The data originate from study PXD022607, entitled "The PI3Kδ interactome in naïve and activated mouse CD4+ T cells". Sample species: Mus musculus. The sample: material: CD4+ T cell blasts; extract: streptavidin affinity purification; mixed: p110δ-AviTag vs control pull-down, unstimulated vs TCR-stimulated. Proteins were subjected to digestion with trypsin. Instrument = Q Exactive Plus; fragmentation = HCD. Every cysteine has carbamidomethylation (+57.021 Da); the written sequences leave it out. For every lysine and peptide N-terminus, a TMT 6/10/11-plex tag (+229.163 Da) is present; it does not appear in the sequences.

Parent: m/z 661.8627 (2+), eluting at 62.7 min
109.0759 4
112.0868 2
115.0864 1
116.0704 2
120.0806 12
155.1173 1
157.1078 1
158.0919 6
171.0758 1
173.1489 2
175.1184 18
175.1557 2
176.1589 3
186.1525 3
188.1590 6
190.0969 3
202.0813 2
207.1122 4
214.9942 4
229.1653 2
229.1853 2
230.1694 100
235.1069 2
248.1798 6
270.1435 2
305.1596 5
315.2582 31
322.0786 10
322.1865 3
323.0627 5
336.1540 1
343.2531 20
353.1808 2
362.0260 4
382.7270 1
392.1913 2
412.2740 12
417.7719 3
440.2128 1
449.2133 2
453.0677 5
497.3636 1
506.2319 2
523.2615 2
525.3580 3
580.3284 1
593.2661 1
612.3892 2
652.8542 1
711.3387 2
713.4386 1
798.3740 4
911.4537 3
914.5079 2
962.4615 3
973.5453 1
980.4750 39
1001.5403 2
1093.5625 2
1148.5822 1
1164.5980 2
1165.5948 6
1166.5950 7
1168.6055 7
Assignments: y1 at 175.1184; y2 at 322.1865; y5 at 523.2615; y7 at 711.3387; y8 at 798.3740; y9 at 911.4537; y10 at 980.4750; b1 at 343.2531; b2 at 412.2740; b3 at 525.3580; b4 at 612.3892; b5 at 713.4386; b8 at 914.5079; b9 at 1001.5403; y1-H2O at 157.1078; y1-NH3 at 158.0919; y2-NH3 at 305.1596; y3-NH3 at 392.1913; y4-NH3 at 449.2133; y5-NH3 at 506.2319; y6-NH3 at 593.2661; y10-H2O at 962.4615; a1 at 315.2582; a3 at 497.3636; a9 at 973.5453; parent-H2O^2 at 652.8542; SGG internal at 202.0813; SF-CO internal at 207.1122; SF internal at 235.1069; S(-h2o)IS internal at 270.1435; immonium R-NH3 at 112.0868; immonium F at 120.0806; intact tag at 230.1694
Rank 1: IS(-h2o)ISTSGGSFR
Assignment confidence: 0.90
Runners-up: none found
Molecular formula: C55[13C]4H96N15[15N]O18
Error: -6.4 ppm
Explained intensity: 74%
Bonds covered: 9 of 10
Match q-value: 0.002
Protein: Keratin, type II cytoskeletal 5 (KRT5, P13647)
Species: Homo sapiens
Precursor neutral mass: 1321.711 Da
Residues the ladder does not order: none